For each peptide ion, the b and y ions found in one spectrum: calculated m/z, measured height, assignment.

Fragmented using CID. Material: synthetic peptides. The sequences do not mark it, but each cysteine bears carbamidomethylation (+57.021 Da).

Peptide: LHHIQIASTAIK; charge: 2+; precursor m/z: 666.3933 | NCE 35
251.150 35 b2+
260.197 2 y2+
331.234 2 y3+
371.722 2 b6++
388.209 16 b3+
407.240 1 b7++
416.250 5 y8++
432.282 2 y4+
501.293 10 b4+
519.314 8 y5+
536.799 7 b10++
541.322 100 y10++
590.351 10 y6+
593.341 5 b11++
609.851 27 y11++
629.352 5 b5+
703.435 9 y7+
742.436 7 b6+
813.473 8 b7+
831.493 37 y8+
900.505 2 b8+
944.578 39 y9+
1072.590 4 b10+
1081.636 89 y10+
1185.674 6 b11+

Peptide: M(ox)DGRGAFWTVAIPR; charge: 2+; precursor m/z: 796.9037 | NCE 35
272.172 2 y2+
456.293 1 y4+
555.361 1 y5+
569.261 11 b10++
656.409 2 y6+
665.873 100 y12++
723.386 2 y13++
751.319 10 b7+
842.488 2 y7+
989.557 2 y8+
1060.594 1 y9+
1117.615 4 y10+
1321.636 2 b12+

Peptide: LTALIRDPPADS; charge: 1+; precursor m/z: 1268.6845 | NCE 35
486.219 2 y5+
668.445 6 b6+
783.472 62 b7+
1048.615 2 b10+
1163.642 100 b11+

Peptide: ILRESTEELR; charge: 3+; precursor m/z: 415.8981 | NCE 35
175.119 10 y1+
227.175 8 b2+
273.648 4 y4++
288.203 35 y2+
300.179 4 b5++
324.172 8 y5++
350.703 8 b6++
367.688 2 y6++
383.277 8 b3+
479.746 12 b8++
510.259 100 y8++
512.319 4 b4+
546.288 42 y4+
566.801 60 y9++
599.351 8 b5+
647.336 6 y5+
700.399 10 b6+
829.441 2 b7+

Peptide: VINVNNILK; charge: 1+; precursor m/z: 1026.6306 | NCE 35
327.203 27 b3+
373.281 5 y3+
426.271 15 b4+
487.324 24 y4+
540.314 14 b5+
601.367 54 y5+
654.357 50 b6+
700.435 26 y6+
767.441 100 b7+
814.478 69 y7+
880.525 57 b8+
927.562 6 y8+

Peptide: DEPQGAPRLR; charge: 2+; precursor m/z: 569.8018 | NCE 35
175.119 1 y1+
335.211 1 y6++
447.767 83 y8++
512.288 100 y9++
541.357 5 y4+
669.415 3 y6+
964.485 2 b9+

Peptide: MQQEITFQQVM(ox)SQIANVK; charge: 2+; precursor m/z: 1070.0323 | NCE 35
360.224 18 y3+
388.165 3 b3+
431.261 38 y4+
517.208 10 b4+
544.345 29 y5+
630.292 22 b5+
631.332 8 y11++
672.404 17 y6+
704.866 3 y12++
731.339 17 b6+
755.390 2 y13++
759.436 56 y7+
811.932 3 y14++
876.453 28 y15++
878.408 25 b7+
906.471 60 y8+
940.483 26 y16++
1004.512 9 y17++
1005.540 36 y9+
1006.466 100 b8+
1133.598 41 y10+
1134.525 45 b9+
1233.593 22 b10+
1261.657 47 y11+
1380.629 24 b11+
1408.725 29 y12+
1467.661 6 b12+
1509.773 49 y13+
1595.719 13 b13+
1622.857 12 y14+
1708.803 20 b14+
1751.900 5 y15+
1779.840 21 b15+
1893.883 6 b16+
1992.952 3 b17+

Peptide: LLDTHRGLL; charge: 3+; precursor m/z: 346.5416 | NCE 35
132.102 3 y1+
227.175 15 b2+
245.186 1 y2+
298.187 5 y5++
302.207 2 y3+
397.219 7 b7++
406.225 100 y7++
453.761 15 b8++
458.309 3 y4+
462.767 79 y8++
595.367 1 y5+

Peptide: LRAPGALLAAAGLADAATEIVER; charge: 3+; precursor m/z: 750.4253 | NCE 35
283.674 2 b6++
304.162 27 y2+
341.230 2 b3+
403.230 37 y3+
432.277 3 b9++
467.795 7 b10++
495.304 1 b5+
503.314 13 b11++
516.314 49 y4+
531.825 12 b12++
537.775 1 y10++
566.341 4 b6+
588.367 33 b13++
594.317 7 y11++
622.828 2 y12++
623.885 61 b14++
645.357 32 y5+
658.346 2 y13++
679.425 3 b7+
681.399 43 b15++
693.865 35 y14++
716.917 80 b16++
729.383 5 y15++
746.404 5 y6+
802.960 39 b18++
817.441 35 y7+
863.546 2 b9+
867.481 69 b19++
888.479 17 y8+
906.497 3 y19++
924.023 79 b20++
934.583 2 b10+
973.557 100 b21++
1003.505 35 y9+
1005.620 8 b11+
1038.078 77 b22++
1062.642 5 b12+
1074.543 23 y10+
1187.627 4 y11+
1244.648 7 y12+